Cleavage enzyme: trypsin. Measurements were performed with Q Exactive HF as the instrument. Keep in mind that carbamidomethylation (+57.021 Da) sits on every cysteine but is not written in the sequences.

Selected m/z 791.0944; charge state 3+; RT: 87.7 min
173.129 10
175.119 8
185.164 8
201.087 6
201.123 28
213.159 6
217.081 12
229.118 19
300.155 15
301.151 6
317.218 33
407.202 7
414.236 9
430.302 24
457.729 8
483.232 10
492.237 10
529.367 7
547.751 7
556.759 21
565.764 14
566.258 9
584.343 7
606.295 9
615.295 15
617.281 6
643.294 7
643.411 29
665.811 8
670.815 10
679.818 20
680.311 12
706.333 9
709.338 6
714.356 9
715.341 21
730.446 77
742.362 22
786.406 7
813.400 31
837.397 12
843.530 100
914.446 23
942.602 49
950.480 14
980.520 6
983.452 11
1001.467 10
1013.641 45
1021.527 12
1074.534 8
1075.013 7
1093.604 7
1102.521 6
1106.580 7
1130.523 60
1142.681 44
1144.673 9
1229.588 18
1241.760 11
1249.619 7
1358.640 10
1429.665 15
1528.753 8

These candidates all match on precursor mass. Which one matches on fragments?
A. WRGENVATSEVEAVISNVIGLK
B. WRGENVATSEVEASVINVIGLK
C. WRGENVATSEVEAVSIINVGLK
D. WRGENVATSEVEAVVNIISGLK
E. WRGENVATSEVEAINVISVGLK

A, sequence WRGENVATSEVEAVISNVIGLK.

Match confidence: near certain
Assigned peaks: 173.129 [internal IS-CO] | 185.164 [internal VI-CO] | 201.087 [internal EA] | 201.123 [internal IS] | 213.159 [internal VI] | 217.081 [internal SE] | 229.118 [internal EV] | 300.155 [internal VEA] | 301.151 [internal SNV] | 317.218 [y3] | 407.202 [b7^2] | 414.236 [internal VISN] | 430.302 [y4] | 457.729 [b8^2] | 492.237 [b9-H2O^2] | 529.367 [y5] | 556.759 [b10-H2O^2] | 565.764 [b10^2] | 606.295 [b11-H2O^2] | 615.295 [b11^2] | 643.294 [b5] | 643.411 [y6] | 670.815 [b12-H2O^2] | 679.818 [b12^2] | 706.333 [b13-H2O^2] | 715.341 [b13^2] | 730.446 [y7] | 742.362 [b6] | 813.400 [b7] | 843.530 [y8] | 914.446 [b8] | 942.602 [y9] | 983.452 [b9-H2O] | 1001.467 [b9] | 1013.641 [y10] | 1102.521 [a10] | 1130.523 [b10] | 1142.681 [y11] | 1229.588 [b11] | 1241.760 [y12] | 1358.640 [b12] | 1429.665 [b13] | 1528.753 [b14]